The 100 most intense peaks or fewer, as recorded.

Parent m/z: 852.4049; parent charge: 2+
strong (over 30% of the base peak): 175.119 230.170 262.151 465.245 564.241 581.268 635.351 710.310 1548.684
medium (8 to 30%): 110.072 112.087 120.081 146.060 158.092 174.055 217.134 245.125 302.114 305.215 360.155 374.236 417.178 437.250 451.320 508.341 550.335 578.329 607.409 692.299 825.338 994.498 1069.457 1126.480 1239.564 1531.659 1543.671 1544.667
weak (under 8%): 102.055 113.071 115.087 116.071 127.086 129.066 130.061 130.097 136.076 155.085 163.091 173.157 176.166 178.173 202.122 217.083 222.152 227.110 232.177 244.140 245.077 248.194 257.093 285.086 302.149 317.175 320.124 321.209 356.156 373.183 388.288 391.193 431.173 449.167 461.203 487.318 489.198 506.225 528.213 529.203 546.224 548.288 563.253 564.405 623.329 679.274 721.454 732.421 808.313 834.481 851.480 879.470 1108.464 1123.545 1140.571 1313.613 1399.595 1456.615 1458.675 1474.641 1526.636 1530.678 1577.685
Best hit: [+304.2071]-C[+57.0215]LGPFDEW[+3.9949]ESR, good, 90%
Theoretical neutral mass: 1702.7946 Da
Error: +0.4 ppm
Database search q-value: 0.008
Protein match: Glycogen debranching enzyme (AGL, P35573)
Observed mass: 1702.795 Da
Residues the ladder does not order: P4-F5
Ions assigned:
* 175.119 = y1
* 262.151 = y2
* 391.193 = y3
* 581.268 = y4
* 710.310 = y5
* 825.338 = y6
* 1069.457 = y8
* 1126.480 = y9
* 1239.564 = y10
* 465.245 = b1
* 578.329 = b2
* 635.351 = b3
* 879.470 = b5
* 994.498 = b6
* 1123.545 = b7
* 1313.613 = b8
* 158.092 = y1-NH3
* 244.140 = y2-H2O
* 245.125 = y2-NH3
* 373.183 = y3-H2O
* 563.253 = y4-H2O
* 564.241 = y4-NH3
* 692.299 = y5-H2O
* 808.313 = y6-NH3
* 1108.464 = y9-H2O
* 437.250 = a1
* 550.335 = a2
* 851.480 = a5
* 217.083 = ES internal
* 245.077 = DE internal
* 302.114 = EW[+3.9949]-H2O internal
* 302.149 = GPF internal
* 320.124 = EW[+3.9949] internal
* 360.155 = PFD internal
* 417.178 = GPFD internal
* 449.167 = EW[+3.9949]E internal
* 489.198 = PFDE internal
* 679.274 = PFDEW[+3.9949] internal
* 102.055 = Imm-E
* 112.087 = Imm-R-NH3
* 120.081 = Imm-F
* 305.215 = whole tag

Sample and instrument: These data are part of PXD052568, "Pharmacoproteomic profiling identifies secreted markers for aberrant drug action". The biological material was derived from Homo sapiens. Digestion of the proteins employed trypsin.